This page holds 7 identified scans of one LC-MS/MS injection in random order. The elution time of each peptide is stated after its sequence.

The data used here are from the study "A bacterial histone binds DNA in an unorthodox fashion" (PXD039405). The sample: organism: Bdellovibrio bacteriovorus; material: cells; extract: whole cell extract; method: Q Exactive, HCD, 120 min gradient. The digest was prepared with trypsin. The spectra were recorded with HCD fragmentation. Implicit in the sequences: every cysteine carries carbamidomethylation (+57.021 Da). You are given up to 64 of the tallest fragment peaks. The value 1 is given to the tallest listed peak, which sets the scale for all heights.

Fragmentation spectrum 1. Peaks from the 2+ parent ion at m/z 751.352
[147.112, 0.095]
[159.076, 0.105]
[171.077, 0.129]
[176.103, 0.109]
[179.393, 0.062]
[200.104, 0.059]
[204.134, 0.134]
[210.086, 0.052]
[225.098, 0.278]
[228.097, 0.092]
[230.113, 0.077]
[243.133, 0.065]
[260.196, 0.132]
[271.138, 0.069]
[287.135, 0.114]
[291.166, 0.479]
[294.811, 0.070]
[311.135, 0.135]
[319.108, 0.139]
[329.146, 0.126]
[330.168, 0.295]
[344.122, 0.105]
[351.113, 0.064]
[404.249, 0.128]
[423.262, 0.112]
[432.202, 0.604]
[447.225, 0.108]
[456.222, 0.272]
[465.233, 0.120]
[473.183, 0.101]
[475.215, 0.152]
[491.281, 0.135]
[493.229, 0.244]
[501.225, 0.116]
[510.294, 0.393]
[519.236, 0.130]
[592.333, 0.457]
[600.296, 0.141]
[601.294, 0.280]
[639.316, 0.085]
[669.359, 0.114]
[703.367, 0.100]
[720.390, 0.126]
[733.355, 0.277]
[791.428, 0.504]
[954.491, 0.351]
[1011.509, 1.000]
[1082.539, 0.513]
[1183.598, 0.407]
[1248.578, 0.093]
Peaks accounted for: y(1) +K = 147.112, y(2) +G = 204.134, y(3) +S = 291.166, y(4) +I = 404.249, y(5) +S = 491.281, y(6) +T = 592.333, y(7) +Q = 720.390, y(8) +A = 791.428, y(9) +Y = 954.491, y(10) +G = 1011.509, y(11) +A = 1082.539, y(12) +T = 1183.598, b(2) +TG = 159.076, b(3) +C = 319.108, y(7)-NH3 = 703.367, b(5)-H2O = 473.183, int(AQ) = 200.104, int(QT) = 230.113
Suggested sequence: TGCTAGYAQTSISGK
Posterior probability: 0.99
Eluted at 54.4 min

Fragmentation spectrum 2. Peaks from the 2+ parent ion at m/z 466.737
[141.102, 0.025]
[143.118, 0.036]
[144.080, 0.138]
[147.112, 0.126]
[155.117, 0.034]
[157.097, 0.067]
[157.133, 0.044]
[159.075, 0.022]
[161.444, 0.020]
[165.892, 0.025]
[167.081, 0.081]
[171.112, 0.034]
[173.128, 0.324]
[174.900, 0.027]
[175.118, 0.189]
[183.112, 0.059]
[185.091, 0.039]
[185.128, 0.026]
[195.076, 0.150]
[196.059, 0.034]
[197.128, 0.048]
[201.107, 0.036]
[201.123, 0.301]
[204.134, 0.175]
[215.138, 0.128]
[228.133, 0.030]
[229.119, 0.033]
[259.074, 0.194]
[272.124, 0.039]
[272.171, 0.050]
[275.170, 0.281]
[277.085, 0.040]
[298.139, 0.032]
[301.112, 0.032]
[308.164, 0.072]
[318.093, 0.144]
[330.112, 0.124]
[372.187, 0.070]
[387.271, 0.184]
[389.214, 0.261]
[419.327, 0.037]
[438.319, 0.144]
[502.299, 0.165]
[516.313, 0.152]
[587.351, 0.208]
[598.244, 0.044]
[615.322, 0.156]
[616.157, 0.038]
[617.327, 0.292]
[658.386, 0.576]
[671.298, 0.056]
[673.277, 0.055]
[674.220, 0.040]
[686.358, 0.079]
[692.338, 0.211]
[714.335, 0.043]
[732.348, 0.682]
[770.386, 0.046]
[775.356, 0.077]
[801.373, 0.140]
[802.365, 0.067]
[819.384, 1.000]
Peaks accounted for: y(1) +K = 147.112, y(2) +G = 204.134, y(3) +A = 275.170, y(4) +N = 389.214, y(5) +L = 502.299, y(6) +D = 617.327, y(7) +D = 732.348, y(8) +S = 819.384, b(2) +LS = 201.123, y(4)-NH3 = 372.187, y(7)-H2O = 714.335, y(8)-H2O = 801.373, b(2)-H2O = 183.112, b(3)-H2O = 298.139, a(2) = 173.128, int(LN) = 228.133, int(DL) = 229.119, int(SDD) = 318.093
Suggested sequence: LSDDLNAGK
Posterior probability: 0.99
Eluted at 47.8 min

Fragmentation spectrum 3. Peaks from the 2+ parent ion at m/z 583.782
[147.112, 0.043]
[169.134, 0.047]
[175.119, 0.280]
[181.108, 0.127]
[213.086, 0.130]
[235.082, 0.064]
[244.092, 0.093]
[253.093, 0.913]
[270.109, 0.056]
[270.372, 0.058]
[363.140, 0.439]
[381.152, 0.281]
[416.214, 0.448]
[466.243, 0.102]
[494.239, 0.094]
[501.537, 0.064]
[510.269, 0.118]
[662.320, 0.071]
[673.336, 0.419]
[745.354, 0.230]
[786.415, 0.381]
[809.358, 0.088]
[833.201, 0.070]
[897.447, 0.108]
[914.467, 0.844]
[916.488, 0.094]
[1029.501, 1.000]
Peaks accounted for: y(1) +R = 175.119, y(4) +AYT = 510.269, y(5) +Y = 673.336, y(6) +I = 786.415, y(7) +Q = 914.467, y(8) +D = 1029.501, b(2) +HD = 253.093, b(3) +Q = 381.152, b(4) +I = 494.239, y(7)-NH3 = 897.447, b(2)-H2O = 235.082, b(3)-H2O = 363.140, a(4) = 466.243, int(DQ) = 244.092
Suggested sequence: HDQIYAYTR
Posterior probability: 0.99
Eluted at 50.2 min

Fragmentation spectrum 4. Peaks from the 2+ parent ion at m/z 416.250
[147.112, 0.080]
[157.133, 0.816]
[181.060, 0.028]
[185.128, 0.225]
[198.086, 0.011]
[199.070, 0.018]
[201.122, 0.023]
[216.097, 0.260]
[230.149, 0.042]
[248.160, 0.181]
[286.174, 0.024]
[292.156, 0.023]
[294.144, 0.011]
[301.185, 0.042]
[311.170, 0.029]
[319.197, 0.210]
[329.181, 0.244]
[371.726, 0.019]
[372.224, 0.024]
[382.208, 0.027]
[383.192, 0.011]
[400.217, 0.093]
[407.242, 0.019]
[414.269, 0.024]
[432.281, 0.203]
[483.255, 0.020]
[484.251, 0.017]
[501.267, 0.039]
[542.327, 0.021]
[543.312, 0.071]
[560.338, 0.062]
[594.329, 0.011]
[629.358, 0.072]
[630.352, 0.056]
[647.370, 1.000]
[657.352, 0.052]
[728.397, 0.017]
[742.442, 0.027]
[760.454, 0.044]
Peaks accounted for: y(1) +K = 147.112, y(2) +T = 248.160, y(3) +A = 319.197, y(4) +L = 432.281, y(5) +Q = 560.338, y(6) +S = 647.370, y(7) +L = 760.454, b(2) +AL = 185.128, b(4) +SQ = 400.217, y(2)-H2O = 230.149, y(3)-H2O = 301.185, y(4)-H2O = 414.269, y(5)-H2O = 542.327, y(5)-NH3 = 543.312, y(6)-H2O = 629.358, y(7)-H2O = 742.442, y(7)-H2O++ = 371.726, b(4)-H2O = 382.208, b(4)-NH3 = 383.192, a(2) = 157.133, a(4) = 372.224, p-H2O++ = 407.242, int(SQ-H2O) = 198.086, int(LS) = 201.122, int(SQ) = 216.097, int(LAT) = 286.174, int(LSQ-H2O) = 311.170, int(LSQ) = 329.181
Suggested sequence: ALSQLATK
Posterior probability: 0.99
Eluted at 49.1 min

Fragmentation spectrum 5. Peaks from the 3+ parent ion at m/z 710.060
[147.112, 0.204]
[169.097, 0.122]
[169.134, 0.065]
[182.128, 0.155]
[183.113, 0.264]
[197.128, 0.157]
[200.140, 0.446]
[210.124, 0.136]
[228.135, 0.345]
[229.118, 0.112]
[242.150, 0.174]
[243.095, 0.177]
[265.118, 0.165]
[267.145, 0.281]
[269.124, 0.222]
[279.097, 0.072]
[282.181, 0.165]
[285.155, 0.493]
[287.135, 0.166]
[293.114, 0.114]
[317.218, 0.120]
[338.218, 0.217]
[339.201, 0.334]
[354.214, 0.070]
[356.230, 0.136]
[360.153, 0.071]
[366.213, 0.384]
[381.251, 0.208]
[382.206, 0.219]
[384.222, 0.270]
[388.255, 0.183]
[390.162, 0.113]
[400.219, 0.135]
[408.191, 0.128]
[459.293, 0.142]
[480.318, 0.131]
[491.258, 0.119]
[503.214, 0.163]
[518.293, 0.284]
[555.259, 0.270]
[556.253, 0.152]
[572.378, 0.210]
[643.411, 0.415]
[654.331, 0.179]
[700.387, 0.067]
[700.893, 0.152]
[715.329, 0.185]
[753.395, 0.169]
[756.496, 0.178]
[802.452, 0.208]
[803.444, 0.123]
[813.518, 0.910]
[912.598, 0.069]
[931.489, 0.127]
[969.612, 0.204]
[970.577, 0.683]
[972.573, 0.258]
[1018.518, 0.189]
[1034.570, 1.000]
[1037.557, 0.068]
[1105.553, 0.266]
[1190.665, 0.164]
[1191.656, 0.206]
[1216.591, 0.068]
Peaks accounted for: y(1) +K = 147.112, y(3) +AV = 317.218, y(4) +A = 388.255, y(5) +A = 459.293, y(6) +L = 572.378, y(7) +A = 643.411, y(8) +L = 756.496, y(9) +G = 813.518, y(10) +V = 912.598, y(11) +G = 969.612, b(4) = 287.135, b(5) +I = 400.219, b(14) = 1216.591, b(4)-H2O = 269.124, b(5)-H2O = 382.206, int(GLA) = 242.150, int(TSGN) = 360.153
Suggested sequence: AGGTIVEATSGNTGVGLALAAAVK
Posterior probability: 0.99
Further peaks fit a co-eluting peptide: QVGVPALVVFM(+15.99)NK (2+, m/z 709.40): b(2) = 228.135, b(3) = 285.155, b(4) = 384.222, y(3) = 408.191, y(4) = 555.259, y(5) = 654.331, y(6) = 753.395, y(9) = 1034.570, y(11) = 1190.665
Eluted at 122.6 min

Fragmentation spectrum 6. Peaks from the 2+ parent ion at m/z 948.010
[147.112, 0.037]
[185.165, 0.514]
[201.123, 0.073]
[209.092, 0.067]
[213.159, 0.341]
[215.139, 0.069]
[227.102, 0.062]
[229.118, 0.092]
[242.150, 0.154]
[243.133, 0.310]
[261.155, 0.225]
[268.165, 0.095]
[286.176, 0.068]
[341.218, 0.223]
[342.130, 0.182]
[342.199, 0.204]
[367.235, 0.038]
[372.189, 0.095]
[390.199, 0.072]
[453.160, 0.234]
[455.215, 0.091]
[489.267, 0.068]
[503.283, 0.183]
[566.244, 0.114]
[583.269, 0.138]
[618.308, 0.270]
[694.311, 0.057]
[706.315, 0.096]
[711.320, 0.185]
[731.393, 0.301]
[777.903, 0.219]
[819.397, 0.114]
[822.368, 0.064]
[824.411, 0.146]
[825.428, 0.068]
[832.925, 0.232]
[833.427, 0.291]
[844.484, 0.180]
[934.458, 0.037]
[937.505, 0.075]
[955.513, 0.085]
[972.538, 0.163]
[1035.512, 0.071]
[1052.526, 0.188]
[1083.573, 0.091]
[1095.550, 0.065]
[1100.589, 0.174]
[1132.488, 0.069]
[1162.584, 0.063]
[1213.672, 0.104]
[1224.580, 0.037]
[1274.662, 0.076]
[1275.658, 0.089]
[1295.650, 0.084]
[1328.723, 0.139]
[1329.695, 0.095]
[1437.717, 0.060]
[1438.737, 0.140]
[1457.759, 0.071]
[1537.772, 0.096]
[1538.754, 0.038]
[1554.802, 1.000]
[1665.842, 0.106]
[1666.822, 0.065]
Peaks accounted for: y(1) +K = 147.112, y(2) +N = 261.155, y(3) +E = 390.199, y(4) +L = 503.283, y(5) +D = 618.308, y(6) +L = 731.393, y(7) +I = 844.484, y(8) +Q = 972.538, y(9) +Q = 1100.589, y(10) +L = 1213.672, y(11) +D = 1328.723, y(12) +E = 1457.759, y(13) +P = 1554.802, y(13)++ = 777.903, b(2) +VI = 213.159, b(3) +Q = 341.218, y(3)-H2O = 372.189, y(8)-NH3 = 955.513, y(9)-NH3 = 1083.573, y(13)-NH3 = 1537.772, y(14)-NH3 = 1665.842, y(14)-H2O++ = 832.925, y(14)-NH3++ = 833.427, a(2) = 185.165, int(DL-CO) = 201.123, int(PE-H2O) = 209.092, int(LE-CO) = 215.139, int(PE) = 227.102, int(DL) = 229.118, int(IQ) = 242.150, int(LE) = 243.133, int(PED) = 342.130, int(ILD) = 342.199, int(PEDL) = 455.215, int(PEDLQ) = 583.269
Suggested sequence: VIQPEDLQQILDLENK
Posterior probability: 0.99
Eluted at 130.2 min

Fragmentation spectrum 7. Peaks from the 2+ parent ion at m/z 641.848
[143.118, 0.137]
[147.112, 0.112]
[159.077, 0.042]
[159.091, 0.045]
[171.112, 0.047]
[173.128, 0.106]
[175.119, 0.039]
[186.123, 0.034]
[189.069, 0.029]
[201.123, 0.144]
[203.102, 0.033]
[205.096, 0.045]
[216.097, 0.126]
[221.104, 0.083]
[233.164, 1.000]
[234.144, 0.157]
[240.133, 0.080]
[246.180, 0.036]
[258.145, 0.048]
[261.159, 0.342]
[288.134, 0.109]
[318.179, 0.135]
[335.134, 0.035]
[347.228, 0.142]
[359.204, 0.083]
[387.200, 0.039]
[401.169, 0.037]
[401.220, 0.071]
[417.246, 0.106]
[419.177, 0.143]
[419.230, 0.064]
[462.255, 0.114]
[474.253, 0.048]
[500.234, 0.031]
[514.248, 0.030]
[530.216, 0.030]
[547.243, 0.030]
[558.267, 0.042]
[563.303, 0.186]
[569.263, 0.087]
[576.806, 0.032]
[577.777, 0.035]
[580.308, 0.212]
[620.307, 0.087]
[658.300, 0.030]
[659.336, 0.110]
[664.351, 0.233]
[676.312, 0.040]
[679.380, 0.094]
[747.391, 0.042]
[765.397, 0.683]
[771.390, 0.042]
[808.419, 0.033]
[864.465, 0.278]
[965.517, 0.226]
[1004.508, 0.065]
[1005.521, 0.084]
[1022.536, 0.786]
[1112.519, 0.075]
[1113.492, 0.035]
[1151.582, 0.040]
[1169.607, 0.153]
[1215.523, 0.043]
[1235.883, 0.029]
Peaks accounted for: y(1) +K = 147.112, y(2) +S = 234.144, y(3) +I = 347.228, y(4) +D = 462.255, y(5) +T = 563.303, y(6) +T = 664.351, y(7) +T = 765.397, y(8) +V = 864.465, y(9) +T = 965.517, y(10) +G = 1022.536, y(11) +F = 1169.607, b(2) +LF = 261.159, b(3) +G = 318.179, b(4) +T = 419.230, y(7)-H2O = 747.391, y(9)-H2O++ = 474.253, y(11)-H2O = 1151.582, b(4)-H2O = 401.220, a(2) = 233.164, int(GT) = 159.077, int(TV-CO) = 173.128, int(TV) = 201.123, int(TT) = 203.102, int(FG) = 205.096, int(GTV-H2O) = 240.133, int(GTV) = 258.145, int(TTTD) = 419.177
Suggested sequence: LFGTVTTTDISK
Posterior probability: 0.99
Eluted at 90.0 min